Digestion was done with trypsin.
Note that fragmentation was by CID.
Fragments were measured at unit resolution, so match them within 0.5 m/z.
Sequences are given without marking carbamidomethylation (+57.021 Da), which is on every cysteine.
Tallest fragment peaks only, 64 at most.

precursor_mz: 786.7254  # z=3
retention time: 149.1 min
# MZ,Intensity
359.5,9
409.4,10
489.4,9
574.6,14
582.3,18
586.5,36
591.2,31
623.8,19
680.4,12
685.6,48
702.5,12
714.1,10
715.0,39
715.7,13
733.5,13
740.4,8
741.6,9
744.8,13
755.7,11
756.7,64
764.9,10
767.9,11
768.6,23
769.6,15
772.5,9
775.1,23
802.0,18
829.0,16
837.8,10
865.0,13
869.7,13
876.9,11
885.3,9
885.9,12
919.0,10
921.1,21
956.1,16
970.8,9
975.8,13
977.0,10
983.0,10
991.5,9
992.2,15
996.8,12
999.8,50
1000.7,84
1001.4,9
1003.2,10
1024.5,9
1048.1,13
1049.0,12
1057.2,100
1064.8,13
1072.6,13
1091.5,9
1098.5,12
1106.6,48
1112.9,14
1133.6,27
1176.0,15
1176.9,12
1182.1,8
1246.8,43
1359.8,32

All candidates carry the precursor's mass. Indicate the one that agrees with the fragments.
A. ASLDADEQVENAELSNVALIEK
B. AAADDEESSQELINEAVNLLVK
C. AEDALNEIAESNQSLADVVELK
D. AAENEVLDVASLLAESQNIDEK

Best fit: B
Matched ions (b and y): 4 for A, 14 for B, 1 for C and 0 for D.

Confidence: very strong
What each peak is: 359.5 y3, 586.5 y5, 685.6 y6, 756.7 y7, 999.8 y9, 1112.9 y10, 702.5 b7, 1133.6 b11, 1246.8 b12, 1359.8 b13, 802.0 b15++, 837.8 b16++, 1000.7 b19++, 1057.2 b20++, 1106.6 b21++